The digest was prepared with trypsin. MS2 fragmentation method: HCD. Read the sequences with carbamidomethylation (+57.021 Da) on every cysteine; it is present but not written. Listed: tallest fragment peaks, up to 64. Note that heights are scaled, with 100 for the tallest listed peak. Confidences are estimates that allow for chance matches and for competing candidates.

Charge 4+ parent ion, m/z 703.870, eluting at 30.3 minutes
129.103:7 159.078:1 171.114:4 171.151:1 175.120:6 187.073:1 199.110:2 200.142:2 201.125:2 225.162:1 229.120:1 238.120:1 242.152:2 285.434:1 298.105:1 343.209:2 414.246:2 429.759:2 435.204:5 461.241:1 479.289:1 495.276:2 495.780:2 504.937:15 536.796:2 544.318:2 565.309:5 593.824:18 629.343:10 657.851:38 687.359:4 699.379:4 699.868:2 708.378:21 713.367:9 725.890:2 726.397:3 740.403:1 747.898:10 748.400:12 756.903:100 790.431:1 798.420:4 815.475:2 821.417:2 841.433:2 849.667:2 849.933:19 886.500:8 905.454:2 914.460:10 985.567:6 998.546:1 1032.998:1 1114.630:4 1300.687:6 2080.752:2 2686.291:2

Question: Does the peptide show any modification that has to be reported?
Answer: No, none.

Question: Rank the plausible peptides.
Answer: AKSKETAGLVEGEPTGAGGGSLSASRAPAR
Confidence in the match: fairly high

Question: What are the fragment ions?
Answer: y1 175.120; y3 343.209; y4 414.246; y11++ 536.796; y12++ 565.309; y13++ 593.824; y14++ 629.343; y15++ 657.851; y16++ 708.378; y17++ 756.903; y17+++ 504.937; y18++ 821.417; y19++ 849.933; y20++ 914.460; b2 200.142; b5 544.318; b9 886.500; b10 985.567; b11 1114.630; b13 1300.687; b14++ 699.379; y4-NH3++ 199.110; y8-NH3 798.420; y10-NH3 998.546; y16-NH3++ 699.868; y17-H2O++ 747.898; y17-NH3++ 748.400; y19-NH3++ 841.433; y20-H2O++ 905.454; internal-TG 159.078; internal-GL 171.114; internal-EG 187.073; internal-SL 201.125; internal-VE 229.120; internal-AGL 242.152

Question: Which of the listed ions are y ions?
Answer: y1, y3, y4, y11, y12, y13, y14, y15, y16, y17, y18, y19 and y20.

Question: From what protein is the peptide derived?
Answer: PDZ domain-containing protein GIPC2 (GIPC2, Q8TF65), residues 11 to 40.